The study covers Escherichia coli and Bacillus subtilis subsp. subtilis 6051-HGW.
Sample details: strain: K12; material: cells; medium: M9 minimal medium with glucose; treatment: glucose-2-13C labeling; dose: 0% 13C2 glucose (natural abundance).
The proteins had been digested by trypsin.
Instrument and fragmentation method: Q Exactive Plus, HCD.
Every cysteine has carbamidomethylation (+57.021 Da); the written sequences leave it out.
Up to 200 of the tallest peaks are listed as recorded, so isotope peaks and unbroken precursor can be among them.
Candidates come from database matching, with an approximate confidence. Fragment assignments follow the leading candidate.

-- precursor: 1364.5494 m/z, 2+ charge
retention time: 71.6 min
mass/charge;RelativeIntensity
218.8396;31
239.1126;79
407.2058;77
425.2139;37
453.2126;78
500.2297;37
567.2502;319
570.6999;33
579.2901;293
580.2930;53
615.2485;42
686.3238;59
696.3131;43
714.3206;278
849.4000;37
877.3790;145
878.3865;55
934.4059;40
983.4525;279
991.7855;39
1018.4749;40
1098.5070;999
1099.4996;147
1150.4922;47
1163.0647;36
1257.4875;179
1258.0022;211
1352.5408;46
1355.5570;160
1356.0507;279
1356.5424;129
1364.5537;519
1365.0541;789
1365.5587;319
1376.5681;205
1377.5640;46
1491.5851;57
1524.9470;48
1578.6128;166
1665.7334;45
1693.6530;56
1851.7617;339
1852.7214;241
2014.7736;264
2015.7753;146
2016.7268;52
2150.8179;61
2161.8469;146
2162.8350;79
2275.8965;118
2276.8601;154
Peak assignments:
y3	407.2058
y5	579.2901
y9	983.4525
y12	1376.5681
y13	1491.5851
y14	1578.6128
y15	1693.6530
y18	2014.7736
y19	2161.8469
y20	2275.8965
y22(2+)	1257.4875
b4	453.2126
b5	567.2502
b6	714.3206
b7	877.3790
b8	934.4059
b10	1150.4922
b12	1352.5408
b6-H2O	696.3131
a4	425.2139
a6	686.3238
parent-H2O(2+)	1355.5570
parent(2+)	1364.5537
internal TH	239.1126
y5+i	580.2930
b7+i	878.3865
parent-H2O(2+)+i	1356.0507
parent-H2O(2+)+2i	1356.5424
parent(2+)+i	1365.0541
parent(2+)+2i	1365.5587
y12+i	1377.5640
y18+i	2015.7753
y19+i	2162.8350
Rank 1: VDTHNFYGTDSDYDDSTTDTATMR [0.99]
Mods: none
Molecular formula: C112H162N30O48S
Error: -1.3 ppm
Explained intensity: 68%
Cleavages seen: 13 of 23
Source protein: Catecholate siderophore receptor Fiu (fiu, Q8X7W7)
Residues: 290-313
Organism: Escherichia coli
Observed mass: 2727.084 Da
Residues the ladder does not order: V1-D2, T3-H4, Y13-D15, S16-D19, T20-A21, T22-R24